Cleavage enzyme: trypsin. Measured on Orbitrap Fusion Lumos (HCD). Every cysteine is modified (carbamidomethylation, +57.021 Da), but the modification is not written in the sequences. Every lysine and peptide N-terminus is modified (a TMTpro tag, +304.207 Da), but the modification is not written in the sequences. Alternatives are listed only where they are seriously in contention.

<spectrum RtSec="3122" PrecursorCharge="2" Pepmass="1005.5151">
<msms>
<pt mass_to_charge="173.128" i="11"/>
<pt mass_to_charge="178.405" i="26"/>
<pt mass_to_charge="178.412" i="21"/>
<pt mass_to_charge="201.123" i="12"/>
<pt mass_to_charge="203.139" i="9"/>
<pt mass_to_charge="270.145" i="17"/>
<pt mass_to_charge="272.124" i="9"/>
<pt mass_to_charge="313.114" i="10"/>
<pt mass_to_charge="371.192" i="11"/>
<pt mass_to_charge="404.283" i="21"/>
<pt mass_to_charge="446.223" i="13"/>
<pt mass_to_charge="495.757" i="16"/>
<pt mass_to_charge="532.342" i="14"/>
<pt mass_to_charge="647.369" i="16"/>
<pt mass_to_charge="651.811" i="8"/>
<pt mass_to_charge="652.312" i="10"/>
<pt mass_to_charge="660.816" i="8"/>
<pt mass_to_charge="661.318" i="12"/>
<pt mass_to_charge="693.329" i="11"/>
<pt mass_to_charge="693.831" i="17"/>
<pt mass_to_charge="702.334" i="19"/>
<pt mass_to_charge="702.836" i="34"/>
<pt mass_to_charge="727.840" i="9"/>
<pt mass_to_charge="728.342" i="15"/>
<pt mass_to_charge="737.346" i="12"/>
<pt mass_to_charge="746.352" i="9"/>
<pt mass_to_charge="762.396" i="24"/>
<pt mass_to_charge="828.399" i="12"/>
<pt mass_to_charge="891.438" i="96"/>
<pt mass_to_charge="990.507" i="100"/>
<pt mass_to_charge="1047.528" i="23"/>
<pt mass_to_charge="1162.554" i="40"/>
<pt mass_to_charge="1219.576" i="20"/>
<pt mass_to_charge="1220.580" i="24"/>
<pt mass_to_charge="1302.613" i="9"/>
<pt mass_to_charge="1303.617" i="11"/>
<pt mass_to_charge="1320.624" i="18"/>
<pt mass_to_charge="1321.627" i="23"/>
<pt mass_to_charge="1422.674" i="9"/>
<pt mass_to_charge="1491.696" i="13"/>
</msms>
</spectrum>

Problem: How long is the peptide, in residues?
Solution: 17 amino acid residues.

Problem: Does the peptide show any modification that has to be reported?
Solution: No.

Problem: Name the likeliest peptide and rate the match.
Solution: VQDDEVGDGTTSVTVLA
Reliability: 0.99

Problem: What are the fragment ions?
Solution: [(203.14, "y2 +LA"), (404.28, "b1 +V"), (532.34, "b2 +Q"), (647.37, "b3 +D"), (762.40, "b4 +D"), (891.44, "b5 +E"), (990.51, "b6 +V"), (1047.53, "b7 +G"), (1162.55, "b8 +D"), (1219.58, "b9 +G"), (1320.62, "b10 +T"), (1302.61, "b10-H2O"), (173.13, "internal-VT-CO"), (201.12, "internal-VT"), (272.12, "internal-VGD"), (1220.58, "b9 13C"), (1303.62, "b10-H2O 13C"), (1321.63, "b10 13C")]

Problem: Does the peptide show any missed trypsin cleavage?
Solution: No missed cleavages.

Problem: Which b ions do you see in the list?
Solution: b1, b2, b3, b4, b5, b6, b7, b8, b9 and b10.

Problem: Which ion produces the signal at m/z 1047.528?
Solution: m/z 1047.528 = b7; the first 7 residues (VQDDEVG), charge 1+.

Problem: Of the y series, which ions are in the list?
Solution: y2.